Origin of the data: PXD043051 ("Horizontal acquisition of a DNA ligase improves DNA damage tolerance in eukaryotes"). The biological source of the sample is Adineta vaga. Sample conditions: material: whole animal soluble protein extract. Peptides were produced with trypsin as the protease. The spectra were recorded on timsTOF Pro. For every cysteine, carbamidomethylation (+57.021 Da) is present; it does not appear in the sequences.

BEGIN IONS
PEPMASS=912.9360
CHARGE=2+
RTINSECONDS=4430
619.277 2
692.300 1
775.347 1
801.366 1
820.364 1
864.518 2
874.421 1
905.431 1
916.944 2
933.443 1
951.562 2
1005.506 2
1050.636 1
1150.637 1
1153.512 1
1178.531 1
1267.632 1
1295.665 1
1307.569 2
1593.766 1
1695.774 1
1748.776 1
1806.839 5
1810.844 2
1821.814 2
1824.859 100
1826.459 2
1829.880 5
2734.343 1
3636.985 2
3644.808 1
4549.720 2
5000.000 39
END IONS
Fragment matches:
y5	692.300
y6 +Q	820.364
y7 +L	933.443
y9 +NM	1178.531
y10 +E	1307.569
y12++ +EL	775.347
b8	1005.506
b7-H2O	874.421
prec	1824.859
Best match: KFELENMLQEMEQR [fairly confident]
PTMs: none
Error: +1.6 ppm
Cleavages seen: 6 of 13
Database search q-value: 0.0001
Precursor neutral mass: 1823.857 Da